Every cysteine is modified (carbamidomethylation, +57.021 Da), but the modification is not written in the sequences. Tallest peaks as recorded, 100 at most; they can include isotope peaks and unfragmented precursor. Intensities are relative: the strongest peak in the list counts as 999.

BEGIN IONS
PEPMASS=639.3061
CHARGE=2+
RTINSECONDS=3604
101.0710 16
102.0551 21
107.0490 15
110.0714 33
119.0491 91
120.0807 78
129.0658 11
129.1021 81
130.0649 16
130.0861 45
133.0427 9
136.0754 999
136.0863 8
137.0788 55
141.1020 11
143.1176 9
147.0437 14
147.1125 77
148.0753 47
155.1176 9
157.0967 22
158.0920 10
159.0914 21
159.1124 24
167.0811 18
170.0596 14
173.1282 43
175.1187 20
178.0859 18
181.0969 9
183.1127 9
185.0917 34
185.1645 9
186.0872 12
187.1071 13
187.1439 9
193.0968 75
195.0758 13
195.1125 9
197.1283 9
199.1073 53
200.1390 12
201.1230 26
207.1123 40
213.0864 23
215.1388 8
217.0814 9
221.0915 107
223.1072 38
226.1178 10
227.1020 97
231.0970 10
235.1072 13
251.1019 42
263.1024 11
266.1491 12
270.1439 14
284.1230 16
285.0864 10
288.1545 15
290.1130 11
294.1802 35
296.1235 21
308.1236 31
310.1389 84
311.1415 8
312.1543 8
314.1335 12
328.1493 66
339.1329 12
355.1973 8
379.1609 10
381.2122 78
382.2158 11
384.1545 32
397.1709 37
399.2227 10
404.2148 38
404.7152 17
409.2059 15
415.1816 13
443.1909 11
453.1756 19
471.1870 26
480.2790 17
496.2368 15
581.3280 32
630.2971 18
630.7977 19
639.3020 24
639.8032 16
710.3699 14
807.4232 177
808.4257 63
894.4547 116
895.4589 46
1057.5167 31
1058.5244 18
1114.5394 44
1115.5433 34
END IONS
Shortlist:
* YGYSPETVSFK, 0.99
Modified residues: none; Explained intensity: 83%; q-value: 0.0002; Neutral mass: 1276.598 Da; Residues the ladder does not order: none
Fragment ions: 102.06 Imm-E | 120.08 Imm-F | 129.10 y1-H2O | 130.09 y1-NH3 | 136.08 Imm-Y | 137.08 Imm-Y 13C | 147.11 y1 | 157.10 int(SP-CO) | 159.11 int(VS-CO) | 167.08 int(SP-H2O) | 173.13 int(TV-CO) | 183.11 int(TV-H2O) | 185.09 int(SP) | 187.11 int(VS) | 193.10 a2 | 199.11 int(PE-CO) | 201.12 int(TV) | 207.11 int(SF-CO) | 213.09 int(ET-H2O) | 221.09 b2 | 223.11 int(YS-CO) | 227.10 int(PE) | 231.10 int(ET) | 235.11 int(SF) | 251.10 int(YS) | 270.14 int(TVS-H2O) | 288.15 int(TVS) | 290.11 int(GYS-H2O) | 294.18 y2 | 296.12 int(SPE-H2O) | 308.12 int(GYS) | 310.14 int(PET-H2O) | 311.14 int(PET-H2O) 13C | 314.13 int(SPE) | 328.15 int(PET) | 381.21 y3 | 382.22 y3 13C | 384.15 b3 | 404.21 y7²⁺ | 404.72 y7²⁺ 13C | 415.18 int(SPET) | 443.19 a4 | 453.18 b4-H2O | 471.19 b4 | 480.28 y4 | 581.33 y5 | 630.30 prec-H2O²⁺ | 630.80 prec-NH3²⁺ | 639.30 prec²⁺ | 639.80 prec²⁺ 13C | 710.37 y6 | 807.42 y7 | 808.43 y7 13C | 894.45 y8 | 895.46 y8 13C | 1057.52 y9 | 1058.52 y9 13C | 1114.54 y10 | 1115.54 y10 13C

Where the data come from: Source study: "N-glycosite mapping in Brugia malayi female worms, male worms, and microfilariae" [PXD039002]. The sample derives from Brugia malayi. Sample details: material: microfilariae; time: microfilariae; treatment: PNGase F deglycosylation in 18O water; extract: total tryptic peptides (no enrichment). Peptides were produced with trypsin as the protease. Instrument: Q Exactive (fragmentation by HCD).